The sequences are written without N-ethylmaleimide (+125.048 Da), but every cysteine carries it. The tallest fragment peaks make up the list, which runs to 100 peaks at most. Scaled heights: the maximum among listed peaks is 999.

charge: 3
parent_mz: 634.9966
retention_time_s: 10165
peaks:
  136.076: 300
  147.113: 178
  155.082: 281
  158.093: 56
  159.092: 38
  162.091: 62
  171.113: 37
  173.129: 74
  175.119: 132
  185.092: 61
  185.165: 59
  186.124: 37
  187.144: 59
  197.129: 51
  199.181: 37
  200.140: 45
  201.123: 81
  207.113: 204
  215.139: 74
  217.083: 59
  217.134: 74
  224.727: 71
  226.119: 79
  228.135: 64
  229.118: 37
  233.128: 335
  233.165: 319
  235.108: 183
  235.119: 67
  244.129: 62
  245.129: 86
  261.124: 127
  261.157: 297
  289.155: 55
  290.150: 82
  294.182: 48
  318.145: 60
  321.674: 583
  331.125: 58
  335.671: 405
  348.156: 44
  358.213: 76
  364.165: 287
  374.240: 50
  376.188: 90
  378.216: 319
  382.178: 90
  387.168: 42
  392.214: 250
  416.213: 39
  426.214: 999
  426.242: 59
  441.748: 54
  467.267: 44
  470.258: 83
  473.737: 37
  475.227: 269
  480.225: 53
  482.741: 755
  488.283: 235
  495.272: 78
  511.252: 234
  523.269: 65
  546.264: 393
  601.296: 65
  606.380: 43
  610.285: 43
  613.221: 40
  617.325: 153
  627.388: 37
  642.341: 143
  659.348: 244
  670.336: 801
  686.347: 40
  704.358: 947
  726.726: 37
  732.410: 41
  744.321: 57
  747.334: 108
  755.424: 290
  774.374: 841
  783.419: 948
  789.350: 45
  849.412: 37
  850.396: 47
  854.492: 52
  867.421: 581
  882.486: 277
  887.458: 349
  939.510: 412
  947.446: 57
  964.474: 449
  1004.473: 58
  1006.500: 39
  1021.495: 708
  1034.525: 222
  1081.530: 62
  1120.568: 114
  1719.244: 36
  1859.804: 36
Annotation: 136.076 immonium Y, 147.113 y1+, 155.082 internal GP, 200.140 internal NL-CO, 217.083 internal SE, 217.134 internal PF-CO, 228.135 internal NL, 233.128 internal PY-CO, 235.119 internal HP, 244.129 y2-NH3+, 245.129 internal PF, 261.124 internal PY, 261.157 y2+, 289.155 b2+, 318.145 internal GPY, 331.125 internal SEN, 335.671 b5++, 348.156 internal PYS, 358.213 internal PFI, 374.240 y3+, 392.214 b6++, 426.214 b3+, 441.748 b7++, 470.258 b8++, 473.737 y8-H2O++, 482.741 y8++, 488.283 y4+, 495.272 a4+, 511.252 y9++, 523.269 b4+, 617.325 y5+, 642.341 a5+, 670.336 b5+, 686.347 y6-H2O+, 704.358 y6+, 755.424 a6+, 783.419 b6+, 849.412 y7-H2O+, 850.396 y7-NH3+, 854.492 a7+, 867.421 y7+, 882.486 b7+, 939.510 b8+, 947.446 y8-NH3+, 964.474 y8+, 1004.473 y9-NH3+, 1021.495 y9+, 1120.568 y10+
Suggested sequence: [Delta:H(2)C(2)]-VYHPFIVGPYSENLNK (85%)
Calculated monoisotopic mass: 1901.9676 Da
Mass error: +0.2 ppm
Bond coverage: 14 of 15
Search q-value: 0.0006
Protein: Drosophila dodeca-satellite protein 1 (Dp1, Q9U982)
Taxon: Drosophila melanogaster
Neutral mass: 1901.968 Da
Stretches of unproven order: V1-Y2

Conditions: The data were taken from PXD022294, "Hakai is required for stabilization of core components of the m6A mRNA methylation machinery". The sample under study is from Drosophila melanogaster. Protein digestion was performed with trypsin. Acquisition: HCD on Q Exactive Plus.